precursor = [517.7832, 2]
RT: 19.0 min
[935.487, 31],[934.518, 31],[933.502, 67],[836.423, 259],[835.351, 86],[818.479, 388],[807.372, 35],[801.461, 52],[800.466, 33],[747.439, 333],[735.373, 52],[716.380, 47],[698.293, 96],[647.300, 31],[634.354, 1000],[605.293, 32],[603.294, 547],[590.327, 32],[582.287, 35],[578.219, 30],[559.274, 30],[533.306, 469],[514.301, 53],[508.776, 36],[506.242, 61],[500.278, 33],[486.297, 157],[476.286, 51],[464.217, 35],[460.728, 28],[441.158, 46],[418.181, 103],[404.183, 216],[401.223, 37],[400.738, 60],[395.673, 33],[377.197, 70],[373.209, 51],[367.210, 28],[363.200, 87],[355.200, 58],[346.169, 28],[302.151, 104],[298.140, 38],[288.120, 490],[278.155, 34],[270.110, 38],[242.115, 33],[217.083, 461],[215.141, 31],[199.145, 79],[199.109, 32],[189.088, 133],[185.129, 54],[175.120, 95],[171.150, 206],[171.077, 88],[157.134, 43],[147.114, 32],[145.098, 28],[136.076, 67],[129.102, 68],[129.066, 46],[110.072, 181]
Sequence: TDALTGLSTR - very high
Modified residues: none | Chemical formula: C42H75N13O17 | Mass error: +11.1 ppm | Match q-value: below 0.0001 | Protein's organism: Nitratidesulfovibrio vulgaris | Observed mass: 1033.552 Da
Fragment ions:
157.134: int(AL-CO)
175.120: y1
185.129: int(AL)
189.088: a2
215.141: int(LT)
217.083: b2
270.110: b3-H2O
288.120: b3
363.200: y3
400.738: y8-H2O(2+)
476.286: y4
508.776: prec-H2O(2+)
533.306: y5
559.274: b6
634.354: y6
747.439: y7
800.466: y8-H2O
818.479: y8
933.502: y9
Likely also present: GSIHGMDHLPEAMR, charge 3, m/z 517.58; its peaks: y3 377.197, y4 506.242, y5 603.294, b7 698.293, y6 716.380, b8 835.351

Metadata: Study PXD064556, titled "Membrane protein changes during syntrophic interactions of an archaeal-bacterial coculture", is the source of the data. The study's record names Nitratidesulfovibrio vulgaris str. Hildenborough and Methanococcus maripaludis S2. The sample: material: whole cells; medium: CCMA medium, anaerobic, 37 °C; time: stationary phase. Digestion was done with trypsin. Acquired on Orbitrap Exploris 480 with HCD.